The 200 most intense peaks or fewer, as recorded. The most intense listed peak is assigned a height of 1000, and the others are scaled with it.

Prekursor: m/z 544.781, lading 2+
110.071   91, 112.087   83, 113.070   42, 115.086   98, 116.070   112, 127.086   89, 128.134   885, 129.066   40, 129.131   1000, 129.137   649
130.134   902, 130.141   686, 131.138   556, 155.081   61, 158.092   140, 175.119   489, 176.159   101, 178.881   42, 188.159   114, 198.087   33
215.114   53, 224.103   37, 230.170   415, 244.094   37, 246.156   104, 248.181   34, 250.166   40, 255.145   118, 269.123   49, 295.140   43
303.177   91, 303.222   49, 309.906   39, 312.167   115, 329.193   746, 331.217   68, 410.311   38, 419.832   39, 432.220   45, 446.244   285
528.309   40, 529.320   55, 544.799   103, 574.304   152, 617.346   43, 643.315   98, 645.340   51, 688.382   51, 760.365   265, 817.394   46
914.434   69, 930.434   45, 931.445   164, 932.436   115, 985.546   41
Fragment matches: 175.119 = y(1); 329.193 = y(3); 643.315 = y(6); 331.217 = b(1); 446.244 = b(2); 574.304 = b(3); 645.340 = b(4); 760.365 = b(5); 817.394 = b(6); 914.434 = b(7); 158.092 = y(1)-NH3; 255.145 = y(2)-NH3; 312.167 = y(3)-NH3; 303.222 = a(1); 617.346 = a(4); 127.086 = internal GP-CO; 155.081 = internal GP; 244.094 = internal DQ; 112.087 = imm(R-NH3); 230.170 = tag ion; 128.134 = reporter ion; 129.131 = reporter ion; 129.137 = reporter ion; 130.134 = reporter ion; 130.141 = reporter ion; 131.138 = reporter ion
Proposed peptide: [TMT6plex]-TDQADGPR
ID confidence: firm
Modified residues: a TMT 6/10/11-plex tag on the N-terminus
Share of listed intensity explained: 81%
Cleavages seen: 7 of 7
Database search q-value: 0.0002
Species: Homo sapiens
Order not fixed by the main ion series: none

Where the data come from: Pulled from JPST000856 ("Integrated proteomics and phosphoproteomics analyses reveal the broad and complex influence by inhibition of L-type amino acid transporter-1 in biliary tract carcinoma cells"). The sample is from Homo sapiens. enzyme=trypsin. Spectra from Q Exactive.